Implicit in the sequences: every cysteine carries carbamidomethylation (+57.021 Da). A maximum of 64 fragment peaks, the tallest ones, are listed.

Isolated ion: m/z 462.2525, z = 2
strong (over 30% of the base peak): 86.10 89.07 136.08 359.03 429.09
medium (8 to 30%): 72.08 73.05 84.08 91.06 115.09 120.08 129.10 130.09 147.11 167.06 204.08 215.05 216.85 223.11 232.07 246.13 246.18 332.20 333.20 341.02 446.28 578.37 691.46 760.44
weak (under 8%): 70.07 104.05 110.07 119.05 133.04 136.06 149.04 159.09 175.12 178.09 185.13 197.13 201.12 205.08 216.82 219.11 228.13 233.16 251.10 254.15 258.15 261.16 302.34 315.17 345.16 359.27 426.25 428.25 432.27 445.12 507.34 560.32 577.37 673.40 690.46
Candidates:
1. YSINLWK	confident
Mods: none | Chemical formula: C45H66N10O11 | Monoisotopic mass: 922.4913 Da | Error: -0.9 ppm | Explained intensity: 38% | Backbone bonds with an ion: 6 of 6 | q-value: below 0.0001 | From protein: Serine/threonine-protein phosphatase (QR46_2897, A0A132NSU6)
Ion assignments: 147.11 (y1), 333.20 (y2), 446.28 (y3), 560.32 (y4), 673.40 (y5), 760.44 (y6), 251.10 (b2), 129.10 (y1-H2O), 130.09 (y1-NH3), 223.11 (a2), 315.17 (internal SIN), 428.25 (internal SINL), 84.08 (imm. K-NH3), 86.10 (imm. L/I), 136.08 (imm. Y), 159.09 (imm. W)

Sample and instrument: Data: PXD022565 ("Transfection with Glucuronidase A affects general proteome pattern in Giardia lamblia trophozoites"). Sample organism: Giardia duodenalis assemblage B. Sample details: strain: WBC6; material: trophozoites; genotype: wild type (untransfected); medium: modified TYI-S-33. Proteolysis: trypsin. Fragmentation by HCD; spectra measured on Q Exactive HF.